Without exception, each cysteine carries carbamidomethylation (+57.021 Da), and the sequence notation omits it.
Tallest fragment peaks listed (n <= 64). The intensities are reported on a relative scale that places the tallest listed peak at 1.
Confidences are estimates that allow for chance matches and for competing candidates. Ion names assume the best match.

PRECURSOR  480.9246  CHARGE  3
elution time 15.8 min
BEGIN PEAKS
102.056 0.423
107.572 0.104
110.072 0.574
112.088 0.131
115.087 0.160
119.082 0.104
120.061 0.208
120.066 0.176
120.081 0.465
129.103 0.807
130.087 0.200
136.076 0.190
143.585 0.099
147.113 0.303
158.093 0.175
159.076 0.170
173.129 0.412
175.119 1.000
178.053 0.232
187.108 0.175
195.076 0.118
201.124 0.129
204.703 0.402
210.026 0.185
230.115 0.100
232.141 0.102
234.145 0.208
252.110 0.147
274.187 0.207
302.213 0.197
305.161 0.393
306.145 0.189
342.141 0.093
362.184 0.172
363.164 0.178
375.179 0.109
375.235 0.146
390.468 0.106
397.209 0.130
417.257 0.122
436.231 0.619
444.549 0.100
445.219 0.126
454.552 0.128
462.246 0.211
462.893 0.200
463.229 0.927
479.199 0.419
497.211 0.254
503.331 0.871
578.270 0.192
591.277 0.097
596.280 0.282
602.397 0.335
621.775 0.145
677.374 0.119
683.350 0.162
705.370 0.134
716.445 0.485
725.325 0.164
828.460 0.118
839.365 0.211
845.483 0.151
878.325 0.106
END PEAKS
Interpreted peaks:
| m/z | ion |
|---|---|
| 147.113 | y1+ |
| 503.331 | y4+ |
| 602.397 | y5+ |
| 716.445 | y6+ |
| 845.483 | y7+ |
| 252.110 | b2+ |
| 497.211 | b5+ |
| 596.280 | b6+ |
| 725.325 | b7+ |
| 363.164 | b7++ |
| 839.365 | b8+ |
| 129.103 | y1-H2O+ |
| 130.087 | y1-NH3+ |
| 828.460 | y7-NH3+ |
| 479.199 | b5-H2O+ |
| 578.270 | b6-H2O+ |
| 102.056 | E immonium |
| 110.072 | H immonium |
| 112.088 | R-NH3 immonium |
Best match: HNSASVENVSLRK [confident, 99%]
PTMs: none
Formula: C59H101N21O21
Precursor mass error: +2.7 ppm
Matched intensity: 39%
Bonds covered: 7 of 12
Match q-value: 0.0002
From protein: Insulin receptor substrate 2 (IRS2, Q9Y4H2)
Organism: Homo sapiens

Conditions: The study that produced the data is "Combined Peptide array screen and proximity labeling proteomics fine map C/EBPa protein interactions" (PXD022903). The material is from Homo sapiens. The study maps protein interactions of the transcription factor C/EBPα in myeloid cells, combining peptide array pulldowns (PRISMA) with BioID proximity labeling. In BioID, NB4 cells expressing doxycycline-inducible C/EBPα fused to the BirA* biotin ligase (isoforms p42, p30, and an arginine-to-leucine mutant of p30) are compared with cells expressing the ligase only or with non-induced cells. Recorded for this sample: strain: NB4; material: cells; extract: neutravidin pulldown of biotinylated proteins; method: BioID, label-free DDA, Q Exactive HF-X. Cleaved with trypsin. Note that fragmentation was by HCD.